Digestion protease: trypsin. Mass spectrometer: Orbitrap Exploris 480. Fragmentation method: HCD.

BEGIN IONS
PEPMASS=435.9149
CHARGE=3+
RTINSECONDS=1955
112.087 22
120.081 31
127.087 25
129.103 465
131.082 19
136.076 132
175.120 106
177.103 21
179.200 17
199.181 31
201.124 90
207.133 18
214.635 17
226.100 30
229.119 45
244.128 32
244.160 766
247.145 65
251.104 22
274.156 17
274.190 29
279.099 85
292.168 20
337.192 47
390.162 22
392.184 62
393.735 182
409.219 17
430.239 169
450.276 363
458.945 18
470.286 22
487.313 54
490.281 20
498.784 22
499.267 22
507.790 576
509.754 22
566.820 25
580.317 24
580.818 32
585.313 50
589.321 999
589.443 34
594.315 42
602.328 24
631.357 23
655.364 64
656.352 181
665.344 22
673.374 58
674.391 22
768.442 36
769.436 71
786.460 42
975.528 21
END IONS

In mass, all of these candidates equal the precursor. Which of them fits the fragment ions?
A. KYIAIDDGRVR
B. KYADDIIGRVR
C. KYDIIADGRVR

C, namely KYDIIADGRVR. The b and y ion matches total 8 for A, 7 for B and 12 for C.

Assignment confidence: 0.99
Ion assignments: R-NH3 immonium = 112.087, Y immonium = 136.076, y1 = 175.120, int(DI-CO) = 201.124, y3-NH3^2 = 207.133, int(DI) = 229.119, y4^2 = 244.160, int(YD-CO) = 251.104, b2-H2O = 274.156, y2 = 274.190, int(YD) = 279.099, b2 = 292.168, y6^2 = 337.192, int(YDI) = 392.184, y7^2 = 393.735, prec-NH3^3 = 430.239, y8^2 = 450.276, y4-NH3 = 470.286, y4 = 487.313, y9-H2O^2 = 498.784, y9^2 = 507.790, y10-H2O^2 = 580.317, y10-H2O^2 13C = 580.818, y5-NH3 = 585.313, y10^2 = 589.321, y6-H2O = 655.364, y6-NH3 = 656.352, y6 = 673.374, y7-NH3 = 769.436, y7 = 786.460